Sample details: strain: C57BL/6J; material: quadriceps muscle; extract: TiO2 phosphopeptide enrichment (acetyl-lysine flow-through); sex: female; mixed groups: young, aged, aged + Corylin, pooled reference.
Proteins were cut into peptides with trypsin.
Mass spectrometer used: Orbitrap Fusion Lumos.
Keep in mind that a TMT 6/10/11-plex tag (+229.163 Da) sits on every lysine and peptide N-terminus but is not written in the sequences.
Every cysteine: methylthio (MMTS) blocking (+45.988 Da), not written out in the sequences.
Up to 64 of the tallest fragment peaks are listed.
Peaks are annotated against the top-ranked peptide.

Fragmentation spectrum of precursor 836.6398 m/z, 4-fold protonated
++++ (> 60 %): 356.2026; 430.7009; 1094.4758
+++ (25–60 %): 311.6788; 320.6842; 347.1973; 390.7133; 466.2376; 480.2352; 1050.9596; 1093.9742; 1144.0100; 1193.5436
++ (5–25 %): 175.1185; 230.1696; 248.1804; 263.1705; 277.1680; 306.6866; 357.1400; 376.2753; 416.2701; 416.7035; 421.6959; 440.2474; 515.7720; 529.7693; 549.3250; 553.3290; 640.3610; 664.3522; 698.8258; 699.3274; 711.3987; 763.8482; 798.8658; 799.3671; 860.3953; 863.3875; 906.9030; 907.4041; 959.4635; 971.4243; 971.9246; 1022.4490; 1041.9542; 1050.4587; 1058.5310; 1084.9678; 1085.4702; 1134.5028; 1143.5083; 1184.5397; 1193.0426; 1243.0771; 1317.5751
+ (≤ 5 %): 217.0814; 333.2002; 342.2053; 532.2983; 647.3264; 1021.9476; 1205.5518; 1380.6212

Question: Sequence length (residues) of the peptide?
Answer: The peptide is 30 residues long.

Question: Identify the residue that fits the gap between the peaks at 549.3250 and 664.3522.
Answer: Between the peaks lies a gap of 115.0272, matching aspartate (D), for which the residue mass is 115.0269.

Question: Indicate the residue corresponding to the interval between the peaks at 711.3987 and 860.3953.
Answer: Observed 148.9966, residue mass 148.9969, matched to cysteine (C) with methylthio (MMTS) blocking.

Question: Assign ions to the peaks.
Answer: 430.7009 -> b6^2+; 1094.4758 -> y21^2+ isotope; 356.2026 -> b5^2+; 480.2352 -> b7^2+; 1144.0100 -> y22^2+ isotope; 1050.9596 -> y20^2+ isotope; 1093.9742 -> y21^2+; 347.1973 -> b5-H2O^2+; 320.6842 -> b4^2+; 311.6788 -> b4-H2O^2+; 1193.5436 -> y23^2+ isotope; 907.4041 -> y17^2+ isotope; 549.3250 -> y4; 1143.5083 -> y22^2+; 529.7693 -> b8^2+; 1050.4587 -> y20^2+; 664.3522 -> y5; 175.1185 -> y1; 906.9030 -> y17^2+; 860.3953 -> b6; 277.1680 -> b3^2+; 1085.4702 -> y21-NH3^2+; 799.3671 -> y15^2+ isotope; 1193.0426 -> y23^2+; 959.4635 -> b7; 798.8658 -> y15^2+; 553.3290 -> b3; 1022.4490 -> y19^2+ isotope; 1058.5310 -> b8; 699.3274 -> y13^2+ isotope; 230.1696 -> tag ion; 698.8258 -> y13^2+; 971.9246 -> y18^2+ isotope; 640.3610 -> b4; 1084.9678 -> y21-H2O^2+; 1184.5397 -> y23-NH3^2+; 711.3987 -> b5; 416.2701 -> b2; 1041.9542 -> y20-NH3^2+; 1134.5028 -> y22-H2O^2+; 971.4243 -> y18^2+; 863.3875 -> y16^2+; 421.6959 -> b6-H2O^2+; 1021.9476 -> y19^2+; 532.2983 -> y4-NH3; 647.3264 -> y5-NH3; 217.0814 -> internal ES; 1205.5518 -> y11-NH3

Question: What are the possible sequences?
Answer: VSHSACVVVSGTESEAESSSGGELDDAFRR
Posterior probability: 99%
Other candidates: nothing close

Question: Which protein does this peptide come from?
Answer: Obscurin (Obscn, A2AAJ9), residues 5929 to 5958.

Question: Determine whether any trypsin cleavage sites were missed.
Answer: Number missed: 1, directly after R29.

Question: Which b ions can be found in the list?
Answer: b2, b3, b4, b5, b6, b7 and b8.

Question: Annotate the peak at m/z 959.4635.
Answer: The m/z 959.4635 peak is b7, meaning the first 7 residues (VSHSACV), charge 1+.